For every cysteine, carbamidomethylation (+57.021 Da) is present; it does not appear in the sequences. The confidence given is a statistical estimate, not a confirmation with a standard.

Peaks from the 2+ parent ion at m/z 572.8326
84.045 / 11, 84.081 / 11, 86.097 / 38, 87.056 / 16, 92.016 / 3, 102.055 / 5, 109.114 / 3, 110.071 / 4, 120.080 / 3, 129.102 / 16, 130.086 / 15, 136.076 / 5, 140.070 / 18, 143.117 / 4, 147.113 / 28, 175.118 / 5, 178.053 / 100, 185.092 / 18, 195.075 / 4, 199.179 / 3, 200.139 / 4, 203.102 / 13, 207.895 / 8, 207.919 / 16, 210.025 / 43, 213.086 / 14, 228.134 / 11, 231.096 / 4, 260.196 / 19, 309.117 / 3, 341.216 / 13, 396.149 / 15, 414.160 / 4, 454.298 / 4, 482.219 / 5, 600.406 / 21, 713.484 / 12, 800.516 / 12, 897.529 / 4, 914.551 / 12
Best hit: ETNSLNLIIK (confidence 99%)
PTMs: none | Elemental formula: C50H89N13O17 | Theoretical neutral mass: 1143.6499 Da | Intensity explained: 49% | Backbone bonds with an ion: 6 of 9 | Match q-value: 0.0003 | Protein match: Translation initiation factor IF-2 (infB, A0A9R0P2B0) | Protein positions: 799-808
Ion assignments:
147.113 y1
260.196 y2
600.406 y5
713.484 y6
800.516 y7
914.551 y8
231.096 b2
129.102 y1-H2O
130.086 y1-NH3
897.529 y8-NH3
213.086 b2-H2O
414.160 b4-H2O
102.055 a1
203.102 a2
341.216 int(LNL)
454.298 int(LNLI)
84.045 Imm-E-H2O
84.081 Imm-K-NH3
86.097 Imm-L/I
87.056 Imm-N

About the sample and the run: Species sampled: Amycolatopsis mediterranei S699. Sample conditions: material: cells. Enzymatic digestion was performed using trypsin. Data acquired on Q Exactive.